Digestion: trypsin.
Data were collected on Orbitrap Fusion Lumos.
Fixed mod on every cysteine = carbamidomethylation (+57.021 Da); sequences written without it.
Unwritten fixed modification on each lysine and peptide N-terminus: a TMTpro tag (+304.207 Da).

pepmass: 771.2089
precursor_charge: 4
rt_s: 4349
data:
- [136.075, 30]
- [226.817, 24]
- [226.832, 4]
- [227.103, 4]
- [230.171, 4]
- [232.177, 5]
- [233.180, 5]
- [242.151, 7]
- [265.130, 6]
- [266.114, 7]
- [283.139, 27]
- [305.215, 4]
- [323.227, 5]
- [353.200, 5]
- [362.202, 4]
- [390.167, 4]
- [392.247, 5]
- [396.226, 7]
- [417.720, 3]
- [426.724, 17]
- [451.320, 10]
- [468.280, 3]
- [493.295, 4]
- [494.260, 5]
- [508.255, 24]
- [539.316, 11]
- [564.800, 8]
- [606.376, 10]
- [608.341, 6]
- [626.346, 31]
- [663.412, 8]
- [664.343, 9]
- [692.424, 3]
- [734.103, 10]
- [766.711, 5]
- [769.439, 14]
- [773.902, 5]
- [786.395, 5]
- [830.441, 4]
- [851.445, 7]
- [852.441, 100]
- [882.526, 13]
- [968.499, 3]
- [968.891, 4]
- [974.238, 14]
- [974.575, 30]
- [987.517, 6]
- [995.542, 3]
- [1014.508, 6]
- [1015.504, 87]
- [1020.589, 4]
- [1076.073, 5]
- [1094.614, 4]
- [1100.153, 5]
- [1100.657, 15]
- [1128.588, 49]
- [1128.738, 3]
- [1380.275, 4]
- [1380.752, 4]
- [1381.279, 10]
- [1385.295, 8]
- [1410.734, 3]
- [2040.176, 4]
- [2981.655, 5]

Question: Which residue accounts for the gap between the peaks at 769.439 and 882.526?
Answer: The residue matching the gap of 113.087 is leucine or isoleucine (L/I), residue mass 113.084.

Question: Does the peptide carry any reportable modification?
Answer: No, none.

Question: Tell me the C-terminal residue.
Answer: K, lysine.

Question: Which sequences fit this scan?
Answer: STLYLPDTAKEELEKK
Posterior probability: 0.99

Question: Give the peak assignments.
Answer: 136.075: immonium Y | 305.215: whole tag | 392.247: b1+ | 451.320: y1+ | 493.295: b2+ | 606.376: b3+ | 663.412: y9+++ | 692.424: y6++ | 734.103: y11+++ | 766.711: prec-H2O++++ | 769.439: b4+ | 882.526: b5+ | 1094.614: b7+ | 1100.657: y11++

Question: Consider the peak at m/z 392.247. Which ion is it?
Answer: m/z 392.247 is labelled b1+, which refers to the first residue (S), charge 1+.

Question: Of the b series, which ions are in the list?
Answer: b1, b2, b3, b4, b5 and b7.

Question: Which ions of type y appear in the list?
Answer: y1, y6, y9 and y11.